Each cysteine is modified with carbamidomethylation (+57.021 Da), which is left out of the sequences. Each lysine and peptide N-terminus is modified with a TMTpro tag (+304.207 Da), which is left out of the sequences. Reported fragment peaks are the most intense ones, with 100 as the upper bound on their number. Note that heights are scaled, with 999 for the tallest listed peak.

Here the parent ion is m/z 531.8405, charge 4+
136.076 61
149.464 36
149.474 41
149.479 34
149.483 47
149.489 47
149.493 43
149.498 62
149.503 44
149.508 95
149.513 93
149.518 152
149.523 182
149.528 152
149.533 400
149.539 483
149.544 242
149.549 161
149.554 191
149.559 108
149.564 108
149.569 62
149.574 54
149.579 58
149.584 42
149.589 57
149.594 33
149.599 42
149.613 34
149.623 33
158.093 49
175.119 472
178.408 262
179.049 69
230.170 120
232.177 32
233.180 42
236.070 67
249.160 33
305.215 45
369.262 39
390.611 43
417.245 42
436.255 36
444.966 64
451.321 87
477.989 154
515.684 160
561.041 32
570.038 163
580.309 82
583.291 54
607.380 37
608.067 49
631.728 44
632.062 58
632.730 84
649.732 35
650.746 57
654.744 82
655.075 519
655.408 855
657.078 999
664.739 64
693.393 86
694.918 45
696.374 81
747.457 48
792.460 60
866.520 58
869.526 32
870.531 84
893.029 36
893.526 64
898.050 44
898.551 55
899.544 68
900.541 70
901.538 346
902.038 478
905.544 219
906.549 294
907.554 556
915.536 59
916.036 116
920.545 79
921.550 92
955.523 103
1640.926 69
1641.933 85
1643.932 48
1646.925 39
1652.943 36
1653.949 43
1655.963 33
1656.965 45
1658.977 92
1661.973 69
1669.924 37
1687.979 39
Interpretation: KKYVIYIER
Assignment confidence: good
Modifications: only the fixed ones
Cleavages seen: 7 of 8
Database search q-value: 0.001
What each peak is: y1 = 175.119, y3 = 417.245, y4 = 580.309, y5 = 693.393, y6 = 792.460, y7 = 955.523, b1^2 = 369.262, b2^3 = 390.611, b3^3 = 444.966, b4^3 = 477.989, b5^3 = 515.684, b6^3 = 570.038, b8^3 = 650.746, y1-17 = 158.093, imm. Y = 136.076, tag ion = 305.215

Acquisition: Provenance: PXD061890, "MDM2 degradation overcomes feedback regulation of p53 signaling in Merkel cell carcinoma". Organism: Homo sapiens. Digestion enzyme: trypsin. Peptides were fragmented with HCD and the spectra were recorded on Orbitrap Fusion Lumos.